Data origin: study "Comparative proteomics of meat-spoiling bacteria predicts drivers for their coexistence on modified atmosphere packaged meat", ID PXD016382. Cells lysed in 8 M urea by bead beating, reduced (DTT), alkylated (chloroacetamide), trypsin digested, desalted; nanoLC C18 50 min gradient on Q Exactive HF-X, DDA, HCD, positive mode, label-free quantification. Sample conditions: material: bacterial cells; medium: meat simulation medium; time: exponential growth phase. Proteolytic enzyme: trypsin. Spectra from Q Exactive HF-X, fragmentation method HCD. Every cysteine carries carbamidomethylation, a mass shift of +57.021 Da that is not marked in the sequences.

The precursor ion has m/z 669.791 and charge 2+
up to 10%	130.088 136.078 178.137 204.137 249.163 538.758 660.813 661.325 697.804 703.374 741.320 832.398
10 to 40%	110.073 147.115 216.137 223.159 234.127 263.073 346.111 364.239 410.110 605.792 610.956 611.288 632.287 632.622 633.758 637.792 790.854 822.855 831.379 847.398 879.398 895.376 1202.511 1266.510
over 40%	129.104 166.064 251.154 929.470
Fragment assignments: [(929.470, "y8"), (129.104, "y1-H2O"), (410.110, "b3"), (263.073, "b2"), (346.111, "b3-CH4SO"), (637.792, "p-CH4SO++"), (147.115, "y1"), (703.374, "y6"), (538.758, "y9++"), (130.088, "y1-NH3")]
Peptide call: M(+15.99)DM(+15.99)PEAEENLK, 0.99
Modified residues: oxidation on M1 and oxidation on M3
Chemical formula: C53H87N13O23S2
Matched intensity: 27%
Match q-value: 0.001
Source protein: GTPase Obg (obgE, A0AAW9JWZ7)
Location: 284-294
Organism: Carnobacterium maltaromaticum
Stretches of unproven order: M1-D2, P4-E5, A6-L10